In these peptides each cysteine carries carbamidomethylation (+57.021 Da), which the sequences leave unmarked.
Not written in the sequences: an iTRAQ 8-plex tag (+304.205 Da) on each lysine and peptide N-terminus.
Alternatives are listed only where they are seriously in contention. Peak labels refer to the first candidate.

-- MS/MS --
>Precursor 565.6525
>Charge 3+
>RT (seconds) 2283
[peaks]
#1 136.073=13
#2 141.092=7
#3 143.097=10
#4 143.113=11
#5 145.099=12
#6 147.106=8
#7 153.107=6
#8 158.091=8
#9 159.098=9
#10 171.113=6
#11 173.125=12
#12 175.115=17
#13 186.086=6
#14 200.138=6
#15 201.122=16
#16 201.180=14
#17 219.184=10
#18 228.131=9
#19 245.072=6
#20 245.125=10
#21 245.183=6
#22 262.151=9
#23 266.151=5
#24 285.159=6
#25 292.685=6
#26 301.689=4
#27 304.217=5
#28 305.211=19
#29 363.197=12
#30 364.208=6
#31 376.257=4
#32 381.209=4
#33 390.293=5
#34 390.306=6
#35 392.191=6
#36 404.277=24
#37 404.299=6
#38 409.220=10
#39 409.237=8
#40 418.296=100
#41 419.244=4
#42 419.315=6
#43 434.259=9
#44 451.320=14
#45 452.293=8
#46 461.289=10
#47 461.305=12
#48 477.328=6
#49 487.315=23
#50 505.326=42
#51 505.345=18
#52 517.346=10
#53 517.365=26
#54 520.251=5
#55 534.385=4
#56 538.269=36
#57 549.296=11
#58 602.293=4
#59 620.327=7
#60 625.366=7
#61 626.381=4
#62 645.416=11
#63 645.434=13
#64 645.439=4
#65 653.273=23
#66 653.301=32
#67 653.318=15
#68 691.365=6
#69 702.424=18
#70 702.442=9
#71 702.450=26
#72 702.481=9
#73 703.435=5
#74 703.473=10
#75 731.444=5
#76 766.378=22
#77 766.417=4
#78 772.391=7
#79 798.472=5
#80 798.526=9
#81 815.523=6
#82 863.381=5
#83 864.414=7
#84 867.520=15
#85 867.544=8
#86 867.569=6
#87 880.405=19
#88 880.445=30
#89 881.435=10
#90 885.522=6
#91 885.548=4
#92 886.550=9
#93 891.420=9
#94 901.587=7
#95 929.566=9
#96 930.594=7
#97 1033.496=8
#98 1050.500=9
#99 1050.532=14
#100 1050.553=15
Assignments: [(158.091, "y1-NH3"), (245.125, "y2-NH3"), (262.151, "y2"), (305.211, "intact tag"), (390.306, "a1"), (392.191, "y3-NH3"), (409.220, "y3"), (418.296, "b1"), (517.365, "b2"), (520.251, "y4-H2O"), (538.269, "y4"), (645.416, "b3"), (653.301, "y5"), (702.442, "b4"), (766.378, "y6"), (815.523, "b5"), (863.381, "y7-NH3"), (880.405, "y7"), (929.566, "b6"), (1033.496, "y9-NH3"), (1050.532, "y9")]
Best hit: IVQGLNIDEFSR
Confidence: 99%
Competing matches: none
Mods: only the fixed ones; Elemental formula: C68[13C]7H123N20[15N]O23; Precursor error: +3.0 ppm; Matched intensity: 32%; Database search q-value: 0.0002; Neutral mass: 1693.936 Da; Order not shown by the fragments: S11-R12

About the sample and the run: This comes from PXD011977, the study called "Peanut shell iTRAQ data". The sample derives from Arachis hypogaea. The sample: run type: fraction series; material: shell; extract: high-pH reversed-phase peptide fraction; itraq channels: mixed treatment conditions. Digestion protease: trypsin. Spectra from TripleTOF 5600.